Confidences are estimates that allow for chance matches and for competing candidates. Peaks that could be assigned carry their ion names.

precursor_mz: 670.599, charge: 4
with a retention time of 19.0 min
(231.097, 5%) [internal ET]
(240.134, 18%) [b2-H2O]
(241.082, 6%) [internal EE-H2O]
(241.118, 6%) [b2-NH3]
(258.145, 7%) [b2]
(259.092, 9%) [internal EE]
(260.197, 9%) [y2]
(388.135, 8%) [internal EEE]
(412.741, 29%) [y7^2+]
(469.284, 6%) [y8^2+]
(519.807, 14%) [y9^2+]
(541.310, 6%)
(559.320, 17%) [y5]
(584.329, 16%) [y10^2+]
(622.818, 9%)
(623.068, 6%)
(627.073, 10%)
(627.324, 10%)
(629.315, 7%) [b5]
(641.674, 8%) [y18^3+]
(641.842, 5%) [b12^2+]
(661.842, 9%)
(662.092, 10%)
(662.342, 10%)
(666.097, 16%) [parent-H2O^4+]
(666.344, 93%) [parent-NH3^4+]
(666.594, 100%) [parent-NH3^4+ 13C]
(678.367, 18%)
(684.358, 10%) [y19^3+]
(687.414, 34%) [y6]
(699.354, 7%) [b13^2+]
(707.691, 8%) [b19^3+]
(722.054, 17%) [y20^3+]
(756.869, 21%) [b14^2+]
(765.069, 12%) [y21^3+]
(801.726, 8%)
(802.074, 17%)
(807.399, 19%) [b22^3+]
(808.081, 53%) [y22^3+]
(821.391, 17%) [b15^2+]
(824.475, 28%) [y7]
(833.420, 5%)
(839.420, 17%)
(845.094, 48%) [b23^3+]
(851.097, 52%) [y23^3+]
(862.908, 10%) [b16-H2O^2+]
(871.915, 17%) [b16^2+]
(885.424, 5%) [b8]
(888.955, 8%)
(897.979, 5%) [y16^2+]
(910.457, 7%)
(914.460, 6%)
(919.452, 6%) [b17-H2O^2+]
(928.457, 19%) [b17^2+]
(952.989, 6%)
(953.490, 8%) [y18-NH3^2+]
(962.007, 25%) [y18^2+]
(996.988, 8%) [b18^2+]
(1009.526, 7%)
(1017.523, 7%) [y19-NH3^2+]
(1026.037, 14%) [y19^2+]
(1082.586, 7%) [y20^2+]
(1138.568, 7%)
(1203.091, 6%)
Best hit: KEEELQGALARGDDETLHKNNALK
Match probability: 99%
Backbone bonds with an ion: 17 of 23 | Protein: Myosin-10 (MYH10, P35580) | Position in protein: 1088-1111 | Protein's organism: Homo sapiens | Precursor neutral mass: 2678.367 Da

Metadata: Taxon: Homo sapiens. Recorded for this sample: strain: HEK293T; material: cells; treatment: MAGED2 R446C bait; genotype: MAGED2 R446C. The peptides result from digestion with trypsin. Ions fragmented via HCD.